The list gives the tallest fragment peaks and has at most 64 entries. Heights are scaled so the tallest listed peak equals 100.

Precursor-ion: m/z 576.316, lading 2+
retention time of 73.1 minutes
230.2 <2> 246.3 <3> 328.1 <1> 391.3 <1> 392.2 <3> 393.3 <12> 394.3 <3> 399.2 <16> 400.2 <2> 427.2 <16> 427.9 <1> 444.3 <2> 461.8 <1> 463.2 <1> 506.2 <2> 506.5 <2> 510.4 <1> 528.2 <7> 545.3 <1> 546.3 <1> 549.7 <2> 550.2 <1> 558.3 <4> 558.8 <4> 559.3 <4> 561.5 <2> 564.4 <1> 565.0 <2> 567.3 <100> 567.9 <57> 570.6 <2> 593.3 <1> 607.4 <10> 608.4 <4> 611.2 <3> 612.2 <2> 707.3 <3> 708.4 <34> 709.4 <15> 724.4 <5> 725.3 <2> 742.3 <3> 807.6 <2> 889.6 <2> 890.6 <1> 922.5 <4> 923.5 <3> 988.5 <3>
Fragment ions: 246.3 (y2 +VK), 393.3 (y3 +F), 607.4 (y5 +TI), 708.4 (y6 +T), 807.6 (y7 +V), 922.5 (y8 +D), 545.3 (b5), 427.2 (b4-17), 528.2 (b5-17), 742.3 (b7-17), 988.5 (b9-17), 567.3 (precursor-18^2), 394.3 (y3 M+1), 608.4 (y5 M+1), 709.4 (y6 M+1), 923.5 (y8 M+1)
Call: QTDVTTIFVK
How sure: firm, 99%
Modifications: none; Formula: C52H86N12O17; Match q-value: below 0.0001; Protein match: MSP domain-containing protein (AB1Y20_013038, A0AB34IKE5); Protein positions: 270-279; Organism: Prymnesium parvum; Precursor neutral mass: 1150.617 Da

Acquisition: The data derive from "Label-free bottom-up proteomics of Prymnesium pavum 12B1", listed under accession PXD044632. The sample is from Prymnesium parvum. Recorded for this sample: strain: 12B1; material: lyophilized cell pellet; extract: tryptic peptides (urea/SDS lysate). Proteolysis: trypsin. Tandem mass spectra were obtained on Orbitrap Fusion by means of CID fragmentation. Fragments were measured at unit resolution, so match them within 0.5 m/z.